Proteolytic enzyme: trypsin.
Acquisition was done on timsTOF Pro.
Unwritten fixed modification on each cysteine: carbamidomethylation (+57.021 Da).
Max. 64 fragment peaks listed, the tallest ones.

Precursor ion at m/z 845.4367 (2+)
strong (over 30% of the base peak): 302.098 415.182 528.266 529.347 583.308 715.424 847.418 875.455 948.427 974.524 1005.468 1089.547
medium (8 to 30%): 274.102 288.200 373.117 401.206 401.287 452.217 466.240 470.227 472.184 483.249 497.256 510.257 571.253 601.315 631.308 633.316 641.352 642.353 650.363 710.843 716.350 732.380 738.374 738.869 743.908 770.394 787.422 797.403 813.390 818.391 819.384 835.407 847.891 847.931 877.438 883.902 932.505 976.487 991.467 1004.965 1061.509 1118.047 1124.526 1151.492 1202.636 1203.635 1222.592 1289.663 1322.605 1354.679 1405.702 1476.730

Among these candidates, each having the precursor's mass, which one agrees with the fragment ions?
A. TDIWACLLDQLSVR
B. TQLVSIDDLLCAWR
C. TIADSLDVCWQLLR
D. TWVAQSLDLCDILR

Candidate C, TIADSLDVCWQLLR.

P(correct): 99%
Assignments: ADS internal = 274.102, y2 = 288.200, b4 = 401.206, y3 = 401.287, b5-H2O = 470.227, y4 = 529.347, b6-H2O = 583.308, b6 = 601.315, y5 = 715.424, b7 = 716.350, y12++ = 738.374, y12++ iso1 = 738.869, b8-H2O = 797.403, y6 = 875.455, y7 = 974.524, y8 = 1089.547, y9 = 1202.636, y9 iso1 = 1203.635, y10 = 1289.663